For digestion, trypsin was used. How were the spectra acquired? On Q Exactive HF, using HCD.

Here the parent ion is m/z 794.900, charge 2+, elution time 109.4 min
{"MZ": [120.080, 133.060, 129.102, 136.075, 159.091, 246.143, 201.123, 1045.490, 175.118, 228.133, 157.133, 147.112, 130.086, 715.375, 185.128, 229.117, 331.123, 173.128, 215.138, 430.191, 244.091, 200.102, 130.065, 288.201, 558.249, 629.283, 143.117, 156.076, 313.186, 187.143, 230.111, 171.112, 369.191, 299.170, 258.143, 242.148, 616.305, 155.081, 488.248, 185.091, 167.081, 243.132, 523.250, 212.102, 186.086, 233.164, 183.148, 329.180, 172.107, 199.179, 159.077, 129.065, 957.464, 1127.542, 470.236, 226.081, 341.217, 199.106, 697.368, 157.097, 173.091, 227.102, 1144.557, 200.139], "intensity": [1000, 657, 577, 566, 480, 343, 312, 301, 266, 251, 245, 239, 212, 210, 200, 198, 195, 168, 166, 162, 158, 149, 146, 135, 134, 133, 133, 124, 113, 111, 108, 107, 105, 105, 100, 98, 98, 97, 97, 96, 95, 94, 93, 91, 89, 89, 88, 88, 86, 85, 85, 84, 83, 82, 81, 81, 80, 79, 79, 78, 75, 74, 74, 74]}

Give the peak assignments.
ion	m/z
y1	133.060
y2	246.143
b2	201.123
b4	488.248
b5	616.305
b6	715.375
b9	1045.490
b10	1144.557
y2-H2O	228.133
y2-NH3	229.117
y3-H2O	299.170
b3-H2O	369.191
b4-H2O	470.236
b6-H2O	697.368
b10-NH3	1127.542
a2	173.128
internal QAL	313.186
internal TQV	329.180
internal SNE	331.123
internal VSNE	430.191
Imm-W	159.091

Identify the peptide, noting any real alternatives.
LSWTQVSNEVQALN, confident, 99%

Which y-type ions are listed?
y1 and y2.

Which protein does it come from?
Titin (Ttn, A2ASS6), residues 26636 to 26649.

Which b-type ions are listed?
b2, b4, b5, b6, b9 and b10.

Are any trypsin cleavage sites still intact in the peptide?
No missed sites.